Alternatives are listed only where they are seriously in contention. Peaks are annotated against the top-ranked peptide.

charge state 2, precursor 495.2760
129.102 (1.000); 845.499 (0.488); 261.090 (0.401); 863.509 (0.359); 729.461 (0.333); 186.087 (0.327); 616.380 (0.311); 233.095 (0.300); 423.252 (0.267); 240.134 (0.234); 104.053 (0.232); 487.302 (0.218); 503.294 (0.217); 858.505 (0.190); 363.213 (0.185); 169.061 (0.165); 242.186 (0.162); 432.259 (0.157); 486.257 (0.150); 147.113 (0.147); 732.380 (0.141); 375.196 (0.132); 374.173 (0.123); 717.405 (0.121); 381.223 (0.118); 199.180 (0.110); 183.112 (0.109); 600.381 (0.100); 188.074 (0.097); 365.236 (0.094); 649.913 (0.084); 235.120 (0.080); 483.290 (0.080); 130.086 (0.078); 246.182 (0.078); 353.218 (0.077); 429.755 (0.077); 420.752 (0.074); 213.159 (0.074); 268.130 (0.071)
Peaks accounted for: 147.113 -> y1, 375.196 -> y3, 503.294 -> y4, 616.380 -> y5, 729.461 -> y6, 365.236 -> y6++, 858.505 -> y7, 429.755 -> y7++, 261.090 -> b2, 374.173 -> b3, 129.102 -> y1-H2O, 130.086 -> y1-NH3, 420.752 -> y7-H2O++, 233.095 -> a2, 104.053 -> imm M
Interpretation: MEIIKNNK [confident]
Molecular formula: C42H76N12O13S | Calculated mass: 988.5376 Da | Matched intensity: 48% | Bonds covered: 6 of 7 | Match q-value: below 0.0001 | Neutral mass: 988.537 Da

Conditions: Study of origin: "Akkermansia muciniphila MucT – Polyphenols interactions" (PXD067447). Organism of origin: Akkermansia muciniphila ATCC BAA-835. Conditions of this sample: strain: MucT (ATCC BAA-835); material: cells; medium: basal medium; treatment: vehicle control; time: 12 h. The protease used was trypsin. For these measurements the instrument was Orbitrap Exploris 480 and fragmentation was done by HCD.